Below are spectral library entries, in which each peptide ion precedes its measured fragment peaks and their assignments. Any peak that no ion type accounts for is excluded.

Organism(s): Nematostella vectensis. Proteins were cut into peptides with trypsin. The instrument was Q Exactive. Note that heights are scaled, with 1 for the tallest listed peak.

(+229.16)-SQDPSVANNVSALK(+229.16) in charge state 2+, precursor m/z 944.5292
230.169 = 0.63 "intact tag"
289.206 = 0.04 "a1"
317.201 = 0.12 "b1"
355.193 = 0.16 "PSVA internal"
376.274 = 0.34 "y1"
417.265 = 0.02 "a2"
445.259 = 0.11 "b2"
489.358 = 0.14 "y2"
560.285 = 1.00 "b3"
560.394 = 0.12 "y3"
647.425 = 0.23 "y4"
744.369 = 0.08 "b5"
746.495 = 0.05 "y5"
815.442 = 0.06 "a6"
843.439 = 0.12 "b6"
860.535 = 0.05 "y6"
914.471 = 0.06 "b7"
974.576 = 0.07 "y7"
1028.515 = 0.03 "b8"
1045.615 = 0.11 "y8"
1142.560 = 0.08 "b9"
1144.677 = 0.03 "y9"
1231.713 = 0.02 "y10"
1241.627 = 0.05 "b10"
1311.742 = 0.04 "y11-NH3"
1328.771 = 0.44 "y11"
1399.696 = 0.04 "b12"
1443.787 = 0.03 "y12"
1512.780 = 0.05 "b13"
Match probability: 0.99

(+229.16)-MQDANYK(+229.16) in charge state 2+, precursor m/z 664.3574
101.071 = 0.02 "immonium Q"
136.075 = 0.02 "immonium Y"
230.169 = 1.00 "intact tag"
244.092 = 0.01 "QD internal"
333.215 = 0.15 "a1"
361.209 = 0.27 "b1"
376.275 = 0.27 "y1"
461.273 = 0.05 "a2"
489.268 = 0.15 "b2"
539.337 = 0.16 "y2"
587.270 = 0.01 "b3-NH3"
604.294 = 0.54 "b3"
636.354 = 0.02 "y3-NH3"
653.381 = 0.12 "y3"
655.347 = 0.06 "p-H2O++"
655.842 = 0.17 "p-NH3++"
675.331 = 0.11 "b4"
707.391 = 0.01 "y4-NH3"
724.417 = 0.39 "y4"
761.380 = 0.03 "a5"
789.373 = 0.22 "b5"
821.434 = 0.01 "y5-H2O"
822.416 = 0.02 "y5-NH3"
839.442 = 0.13 "y5"
924.443 = 0.06 "a6"
949.488 = 0.02 "y6-H2O"
950.476 = 0.05 "y6-NH3"
952.436 = 0.12 "b6"
967.501 = 0.14 "y6"
Match probability: 0.99

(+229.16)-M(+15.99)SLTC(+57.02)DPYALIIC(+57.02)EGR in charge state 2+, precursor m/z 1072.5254
112.087 = 0.02 "immonium R-NH3"
133.042 = 0.02 "immonium C(cam)"
136.075 = 0.06 "immonium Y"
158.092 = 0.03 "y1-NH3"
175.118 = 0.11 "y1"
230.169 = 0.52 "intact tag"
232.140 = 0.16 "y2"
332.159 = 0.04 "PYA internal"
361.181 = 0.04 "y3"
377.204 = 0.06 "b1"
400.238 = 0.07 "b2-CH4SO"
445.241 = 0.03 "PYAL internal"
464.235 = 0.03 "b2"
513.322 = 0.09 "b3-CH4SO"
521.213 = 0.06 "y4"
558.327 = 0.04 "PYALI internal"
577.318 = 0.03 "b3"
614.369 = 0.09 "b4-CH4SO"
617.270 = 0.02 "y5-NH3"
634.295 = 0.07 "y5"
747.380 = 0.05 "y6"
774.397 = 0.03 "b5-CH4SO"
860.458 = 0.05 "y7"
889.425 = 0.57 "b6-CH4SO"
931.494 = 0.05 "y8"
953.424 = 0.10 "b6"
1149.538 = 0.02 "b8-CH4SO"
1174.581 = 0.02 "y10-NH3"
1191.615 = 1.00 "y10"
1213.532 = 0.02 "b8"
1220.572 = 0.05 "b9-CH4SO"
1284.573 = 0.02 "b9"
1306.636 = 0.03 "y11"
1466.672 = 0.09 "y12"
1567.726 = 0.09 "y13"
1767.840 = 0.08 "y15"
Match probability: 0.99

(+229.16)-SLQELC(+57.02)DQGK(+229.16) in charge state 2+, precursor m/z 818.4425
101.071 = 0.04 "immonium Q"
133.043 = 0.04 "immonium C(cam)"
230.169 = 1.00 "intact tag"
289.206 = 0.07 "a1"
317.201 = 0.24 "b1"
376.274 = 0.21 "y1"
402.290 = 0.07 "a2"
430.285 = 0.16 "b2"
433.296 = 0.14 "y2"
544.327 = 0.10 "y3-NH3"
558.343 = 0.17 "b3"
561.354 = 0.33 "y3"
659.392 = 0.06 "a4"
676.381 = 0.09 "y4"
687.384 = 0.23 "b4"
772.474 = 0.04 "a5"
800.468 = 0.13 "b5"
836.411 = 0.17 "y5"
932.500 = 0.03 "a6"
949.492 = 0.17 "y6"
960.495 = 0.06 "b6"
1075.525 = 0.32 "b7"
1078.535 = 0.11 "y7"
1203.583 = 0.08 "b8"
1206.595 = 0.09 "y8"
1319.679 = 0.08 "y9"
Match probability: 0.99

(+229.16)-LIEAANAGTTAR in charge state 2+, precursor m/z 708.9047
112.087 = 0.06 "immonium R-NH3"
145.097 = 0.03 "TA-CO internal"
157.108 = 0.02 "y1-H2O"
158.092 = 0.10 "y1-NH3"
173.091 = 0.04 "TA internal"
175.118 = 0.40 "y1"
229.129 = 0.07 "y2-NH3"
230.169 = 1.00 "intact tag"
246.155 = 0.05 "y2"
257.124 = 0.02 "AAN internal"
315.258 = 0.30 "a1"
330.176 = 0.05 "y3-NH3"
343.253 = 0.52 "b1"
347.203 = 0.02 "y3"
428.342 = 0.07 "a2"
430.241 = 0.02 "y4-H2O"
456.337 = 0.19 "b2"
505.271 = 0.05 "y5"
557.384 = 0.04 "a3"
576.308 = 0.06 "y6"
585.379 = 0.23 "b3"
628.419 = 0.02 "a4"
656.416 = 0.19 "b4"
673.322 = 0.04 "y7-NH3"
690.350 = 0.05 "y7"
727.453 = 0.19 "b5"
761.385 = 0.10 "y8"
813.503 = 0.02 "a6"
832.424 = 0.27 "y9"
841.494 = 0.19 "b6"
912.530 = 0.09 "b7"
943.453 = 0.03 "y10-H2O"
952.521 = 0.02 "b8-NH3"
961.465 = 0.30 "y10"
969.553 = 0.10 "b8"
1042.605 = 0.02 "a9"
1052.587 = 0.03 "b9-H2O"
1070.600 = 0.05 "b9"
1074.550 = 0.43 "y11"
1171.650 = 0.02 "b10"
Match probability: 0.99

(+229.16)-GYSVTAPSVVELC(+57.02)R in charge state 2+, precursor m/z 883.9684
112.087 = 0.10 "immonium R-NH3"
133.043 = 0.14 "immonium C(cam)"
136.075 = 0.11 "immonium Y"
158.092 = 0.11 "y1-NH3"
167.081 = 0.09 "PS-H2O internal"
175.118 = 0.72 "y1"
185.091 = 0.08 "PS internal"
229.118 = 0.08 "VE internal"
230.169 = 0.84 "intact tag"
259.196 = 0.14 "a1"
266.149 = 0.13 "PSV-H2O internal"
274.121 = 0.06 "LC(+57.02) internal"
284.159 = 0.11 "PSV internal"
287.191 = 0.52 "b1"
318.122 = 0.38 "y2-NH3"
335.148 = 0.13 "y2"
355.194 = 0.06 "APSV internal"
369.209 = 0.04 "VTAP internal"
383.227 = 0.09 "PSVV internal"
422.259 = 0.41 "a2"
431.206 = 0.11 "y3-NH3"
448.233 = 0.49 "y3"
450.253 = 0.45 "b2"
509.292 = 0.18 "a3"
512.271 = 0.12 "PSVVE internal"
519.276 = 0.06 "b3-H2O"
537.287 = 0.74 "b3"
560.249 = 0.03 "y4-NH3"
577.273 = 0.11 "y4"
608.359 = 0.28 "a4"
618.344 = 0.07 "b4-H2O"
625.351 = 0.07 "PSVVEL internal"
636.353 = 0.54 "b4"
676.340 = 0.10 "y5"
709.406 = 0.10 "a5"
719.392 = 0.12 "b5-H2O"
737.401 = 0.70 "b5"
775.406 = 0.08 "y6"
780.444 = 0.15 "a6"
790.427 = 0.22 "b6-H2O"
808.437 = 1.00 "b6"
874.960 = 0.29 "p-H2O++"
941.483 = 0.03 "y8-H2O"
942.467 = 0.12 "y8-NH3"
959.494 = 0.80 "y8"
974.512 = 0.13 "b8-H2O"
992.520 = 0.23 "b8"
1030.532 = 0.45 "y9"
1063.598 = 0.06 "a9"
1073.581 = 0.07 "b9-H2O"
1091.591 = 0.24 "b9"
1131.579 = 0.74 "y10"
1190.656 = 0.16 "b10"
1230.647 = 0.29 "y11"
1299.669 = 0.04 "y12-H2O"
1317.679 = 0.50 "y12"
1319.699 = 0.25 "b11"
1432.790 = 0.08 "b12"
1480.738 = 0.17 "y13"
Match probability: 0.99